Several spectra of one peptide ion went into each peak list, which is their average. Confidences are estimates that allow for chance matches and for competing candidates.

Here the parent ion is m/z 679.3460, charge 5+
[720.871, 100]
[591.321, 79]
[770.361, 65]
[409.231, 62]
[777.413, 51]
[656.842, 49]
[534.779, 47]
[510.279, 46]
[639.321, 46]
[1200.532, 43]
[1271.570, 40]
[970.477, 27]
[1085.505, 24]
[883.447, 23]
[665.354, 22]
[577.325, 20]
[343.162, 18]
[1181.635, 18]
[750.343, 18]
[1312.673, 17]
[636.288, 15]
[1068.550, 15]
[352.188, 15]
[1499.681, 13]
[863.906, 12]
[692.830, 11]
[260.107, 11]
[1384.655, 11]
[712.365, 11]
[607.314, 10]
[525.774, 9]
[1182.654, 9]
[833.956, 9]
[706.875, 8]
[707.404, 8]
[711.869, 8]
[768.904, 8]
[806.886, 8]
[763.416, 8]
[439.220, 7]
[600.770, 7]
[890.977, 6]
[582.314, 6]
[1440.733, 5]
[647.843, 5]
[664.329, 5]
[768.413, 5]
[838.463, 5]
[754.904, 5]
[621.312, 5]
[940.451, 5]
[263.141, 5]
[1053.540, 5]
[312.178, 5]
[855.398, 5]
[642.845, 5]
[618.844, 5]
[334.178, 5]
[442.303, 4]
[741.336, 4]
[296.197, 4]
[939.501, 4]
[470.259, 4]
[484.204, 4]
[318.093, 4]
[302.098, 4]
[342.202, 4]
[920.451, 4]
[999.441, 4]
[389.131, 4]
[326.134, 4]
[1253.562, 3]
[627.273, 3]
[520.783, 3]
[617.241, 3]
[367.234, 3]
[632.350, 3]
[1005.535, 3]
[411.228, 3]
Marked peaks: y2 +HR at 312.18, y3 +P at 409.23, y4 +T at 510.28, y5 +E at 639.32, y6 +M at 770.36, y7 +L at 883.45, y8 +S at 970.48, y9 +D at 1085.51, y10 +D at 1200.53, y10++ at 600.77, y11 +A at 1271.57, y11++ at 636.29, y12 +L at 1384.66, y12++ at 692.83, y13 +D at 1499.68, y13++ at 750.34, y14++ +L at 806.89, y15++ +N at 863.91, y16++ +L at 920.45, b4 at 442.30, b8 at 838.46, b9 +T at 939.50, b9++ at 470.26, b10 +E at 1068.55, b10++ at 534.78, b11 +I at 1181.64, b11++ at 591.32, b12 +M at 1312.67, b12++ at 656.84, b13 +Q at 1440.73, b13++ at 720.87, b14++ +L at 777.41, b15++ +L at 833.96, b16++ +N at 890.98, y5-H2O at 621.31, y11-H2O at 1253.56, y13-H2O++ at 741.34, y15-NH3++ at 855.40, b10-H2O++ at 525.77, b11-H2O++ at 582.31, b12-H2O++ at 647.84, b13-H2O++ at 711.87, b13-NH3++ at 712.37, b14-H2O++ at 768.41, b14-NH3++ at 768.90, internal-MQ at 260.11, internal-ADD at 302.10, internal-DDS at 318.09, internal-GHM at 326.13, internal-LDL at 342.20, internal-NLD at 343.16, internal-ADDS at 389.13, b11 M+1 at 1182.65
Proposed sequence: KSLIAGHMTEIMQLLNLDLADDSLMETPHR, probability 0.99
PTMs: none
Chemical formula: C145H242N40O47S3
Monoisotopic mass: 3391.6938 Da
Organism: Escherichia coli

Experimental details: The sample was prepared from Escherichia coli. Dissociation method: HCD.